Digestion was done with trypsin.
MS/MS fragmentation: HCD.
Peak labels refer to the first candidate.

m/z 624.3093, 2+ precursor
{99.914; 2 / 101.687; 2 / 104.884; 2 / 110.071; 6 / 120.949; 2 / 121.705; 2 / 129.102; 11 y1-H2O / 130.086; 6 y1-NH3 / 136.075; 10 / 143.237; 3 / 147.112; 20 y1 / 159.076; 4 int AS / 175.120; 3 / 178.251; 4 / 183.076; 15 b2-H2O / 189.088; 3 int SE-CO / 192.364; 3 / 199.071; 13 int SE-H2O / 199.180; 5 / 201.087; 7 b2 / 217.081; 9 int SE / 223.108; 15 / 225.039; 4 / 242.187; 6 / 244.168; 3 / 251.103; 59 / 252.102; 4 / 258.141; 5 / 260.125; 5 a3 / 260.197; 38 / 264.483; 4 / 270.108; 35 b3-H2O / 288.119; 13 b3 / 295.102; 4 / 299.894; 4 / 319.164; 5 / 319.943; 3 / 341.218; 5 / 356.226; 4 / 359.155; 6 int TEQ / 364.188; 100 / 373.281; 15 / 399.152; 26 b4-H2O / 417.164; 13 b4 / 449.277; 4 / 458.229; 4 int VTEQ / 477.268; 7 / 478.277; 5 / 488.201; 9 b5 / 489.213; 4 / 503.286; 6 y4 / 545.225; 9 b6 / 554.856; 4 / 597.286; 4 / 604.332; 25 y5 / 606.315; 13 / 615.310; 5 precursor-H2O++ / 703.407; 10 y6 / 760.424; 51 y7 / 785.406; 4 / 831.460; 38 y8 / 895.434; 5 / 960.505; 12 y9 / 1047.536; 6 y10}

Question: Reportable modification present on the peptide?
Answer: Yes. Present: acetylation on the N-terminus.

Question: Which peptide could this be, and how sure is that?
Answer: [Acetyl]-SASEAGVTEQVK
Reliability: 0.99
Close rivals: none in contention

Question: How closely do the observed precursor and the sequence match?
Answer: With a calculated m/z of 624.3093, the error comes to -0.1 ppm.

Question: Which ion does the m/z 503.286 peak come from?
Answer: The peak at m/z 503.286 is assigned to y4, which represents the last 4 residues (EQVK), charge 1+.

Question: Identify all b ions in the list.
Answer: b2, b3, b4, b5 and b6.